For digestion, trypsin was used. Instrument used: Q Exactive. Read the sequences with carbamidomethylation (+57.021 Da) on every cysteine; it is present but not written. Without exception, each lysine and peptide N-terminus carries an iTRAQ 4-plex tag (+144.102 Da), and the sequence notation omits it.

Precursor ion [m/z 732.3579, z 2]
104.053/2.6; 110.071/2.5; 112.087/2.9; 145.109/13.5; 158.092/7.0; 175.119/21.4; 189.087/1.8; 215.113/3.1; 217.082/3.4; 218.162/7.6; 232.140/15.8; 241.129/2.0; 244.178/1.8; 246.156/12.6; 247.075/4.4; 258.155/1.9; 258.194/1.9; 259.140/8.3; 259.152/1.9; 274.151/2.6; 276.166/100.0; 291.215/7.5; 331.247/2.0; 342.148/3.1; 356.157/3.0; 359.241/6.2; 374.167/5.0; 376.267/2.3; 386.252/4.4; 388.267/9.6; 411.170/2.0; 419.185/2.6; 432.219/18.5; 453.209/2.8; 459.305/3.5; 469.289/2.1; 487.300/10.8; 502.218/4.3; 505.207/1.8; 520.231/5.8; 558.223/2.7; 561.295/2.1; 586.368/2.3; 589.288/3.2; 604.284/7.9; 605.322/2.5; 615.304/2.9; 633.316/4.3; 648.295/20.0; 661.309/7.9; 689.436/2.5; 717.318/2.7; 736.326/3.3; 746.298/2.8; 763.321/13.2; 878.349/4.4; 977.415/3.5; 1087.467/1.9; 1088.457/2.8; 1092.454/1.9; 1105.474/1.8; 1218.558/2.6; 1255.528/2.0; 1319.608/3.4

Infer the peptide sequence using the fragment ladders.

The precursor ion (m/z 732.3579, charge 2+) has a neutral mass of 1462.701 Da.

The y series goes from the C-terminus, and its starting value is water plus a proton (19.018):
y1 175.119: +156.101 = R
y2 232.140: +57.021 = G
y4 432.219: +200.079 = tentatively A + E, order unknown
y6 648.295: +216.076 = tentatively D + T, or E + S, order unknown
y7 763.321: +115.026 = a mass that would fit D
y8 878.349: +115.028 = D
y9 977.415: +99.066 = V
y10 1105.474: +128.059 = Q
y11 1218.558: +113.084 = L/I
Last y ion to whole peptide (MH+): 245.15 = T with the terminal +144.10

b ions: N-terminus first, starting mass one proton (1.007):
b1 246.156: +245.149 = T with the terminal +144.10
b2 359.241: +113.085 = L/I
b3 487.300: +128.059 = Q
b4 586.368: +99.068 = V

The steps fix TLQVD[115.026][216.076][200.079]GR, where a mass stands for residues that they leave open. Any L could be I.

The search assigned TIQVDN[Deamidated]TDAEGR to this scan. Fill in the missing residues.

Gap 115.026 -> N[Deamidated] (115.027)
Gap 216.076 -> TD (216.075)
Gap 200.079 -> AE (200.080)
Whole peptide: calculated 1462.702 Da, measured 1462.701.

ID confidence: high
Peak identities: 112.087 (Imm-R-NH3); 145.109 (intact tag); 158.092 (y1-NH3); 175.119 (y1); 215.113 (y2-NH3); 218.162 (a1); 232.140 (y2); 246.156 (b1); 331.247 (a2); 359.241 (b2); 432.219 (y4); 459.305 (a3); 469.289 (b3-H2O); 487.300 (b3); 586.368 (b4); 648.295 (y6); 746.298 (y7-NH3); 763.321 (y7); 878.349 (y8); 977.415 (y9); 1087.467 (y10-H2O); 1088.457 (y10-NH3); 1105.474 (y10); 1218.558 (y11)